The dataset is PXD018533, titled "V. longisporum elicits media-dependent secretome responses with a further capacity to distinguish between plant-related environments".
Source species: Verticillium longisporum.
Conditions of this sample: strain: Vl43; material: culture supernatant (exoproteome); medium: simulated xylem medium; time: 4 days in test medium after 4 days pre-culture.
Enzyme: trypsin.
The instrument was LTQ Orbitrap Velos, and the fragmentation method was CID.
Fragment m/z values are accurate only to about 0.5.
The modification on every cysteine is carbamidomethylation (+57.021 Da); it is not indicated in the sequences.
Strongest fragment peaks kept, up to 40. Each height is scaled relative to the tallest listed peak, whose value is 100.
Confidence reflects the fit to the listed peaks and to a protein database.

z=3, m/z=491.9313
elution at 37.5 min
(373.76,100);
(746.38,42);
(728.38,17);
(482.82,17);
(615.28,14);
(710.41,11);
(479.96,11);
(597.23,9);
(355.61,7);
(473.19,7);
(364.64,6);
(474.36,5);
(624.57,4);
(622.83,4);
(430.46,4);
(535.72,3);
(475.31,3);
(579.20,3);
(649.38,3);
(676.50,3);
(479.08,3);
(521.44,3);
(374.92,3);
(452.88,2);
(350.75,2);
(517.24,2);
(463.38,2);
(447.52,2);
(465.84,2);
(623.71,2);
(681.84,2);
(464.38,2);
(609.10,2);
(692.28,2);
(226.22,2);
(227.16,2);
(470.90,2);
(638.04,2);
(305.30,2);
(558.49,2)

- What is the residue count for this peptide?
  The peptide is 14 residues long.

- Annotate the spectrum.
  y5 = 521.44, y6 = 649.38, y7 = 746.38, y7^2 = 373.76, y8^2 = 430.46, y10^2 = 517.24, y12^2 = 624.57, b6 = 615.28, b7 = 728.38, b6-18 = 597.23, b7-18 = 710.41

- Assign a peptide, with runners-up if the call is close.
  {"ILDVSSLPQDTTGK": 0.99}

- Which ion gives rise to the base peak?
  mz=373.76; ion=y7^2; description=the last 7 residues (PQDTTGK), charge 2+

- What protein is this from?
  Regulatory P domain-containing protein (BN1723_002816, A0A0G4LI31), residues 636 to 649 (other genes whose proteins hold it: 1).

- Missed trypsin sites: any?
  It has none.